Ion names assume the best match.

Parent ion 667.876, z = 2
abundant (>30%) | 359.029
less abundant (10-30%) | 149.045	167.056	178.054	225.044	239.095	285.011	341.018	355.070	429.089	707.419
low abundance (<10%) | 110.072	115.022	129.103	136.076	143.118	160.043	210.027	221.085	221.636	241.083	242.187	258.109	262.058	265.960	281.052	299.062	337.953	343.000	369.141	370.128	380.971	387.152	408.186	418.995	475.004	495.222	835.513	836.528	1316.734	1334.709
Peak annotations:
m/z 241.083: b(2)-NH3
m/z 258.109: b(2)
m/z 369.141: b(3)-H2O
m/z 370.128: b(3)-NH3
m/z 387.152: b(3)
m/z 707.419: y(7)
m/z 835.513: y(8)
Possible peptides:
- QEELKPVAPAPR, 90%
PTMs: none; Formula: C59H99N17O18; Explained intensity: 10%; Bonds covered: 4 of 11; Measured neutral mass: 1333.737 Da; Order taken from the database: Q1-E2, P6-R12

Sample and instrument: Peptides were generated by digestion with trypsin. Instrument | Orbitrap Fusion. Multiply charged fragments may be listed at their singly charged m/z, since the data were charge-deconvoluted.